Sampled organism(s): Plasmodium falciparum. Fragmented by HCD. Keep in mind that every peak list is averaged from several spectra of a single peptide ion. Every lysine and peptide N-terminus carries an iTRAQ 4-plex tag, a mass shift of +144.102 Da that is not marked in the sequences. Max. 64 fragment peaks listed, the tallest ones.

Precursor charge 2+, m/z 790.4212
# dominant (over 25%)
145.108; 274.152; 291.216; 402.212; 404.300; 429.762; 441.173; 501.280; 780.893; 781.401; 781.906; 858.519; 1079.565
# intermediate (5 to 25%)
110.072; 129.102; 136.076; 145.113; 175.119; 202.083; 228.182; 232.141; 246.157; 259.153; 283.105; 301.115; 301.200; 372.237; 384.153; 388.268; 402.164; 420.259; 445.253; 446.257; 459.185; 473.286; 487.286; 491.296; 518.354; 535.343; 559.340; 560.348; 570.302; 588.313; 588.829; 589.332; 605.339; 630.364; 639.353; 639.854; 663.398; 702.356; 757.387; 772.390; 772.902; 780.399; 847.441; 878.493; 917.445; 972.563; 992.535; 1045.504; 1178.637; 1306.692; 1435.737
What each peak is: 291.22 y1; 404.30 y2; 535.34 y3; 663.40 y4; 878.49 y6; 992.54 y7; 1079.57 y8; 1178.64 y9; 1306.69 y10; 274.15 b1; 402.21 b2; 501.28 b3; 588.31 b4; 702.36 b5; 917.45 b7; 1045.50 b8; 570.30 b4-H2O; 246.16 a1; 473.29 a3; 781.91 precursor-NH3²⁺; 202.08 int SN; 145.11 whole tag
Potential peptides:
#1 EQVSNSQQMLK: 0.99
Formula: C60[13C]6H114N18[15N]2O22S
Calculated monoisotopic mass: 1578.8279 Da
Matched intensity: 47%
Cleavages seen: 9 of 10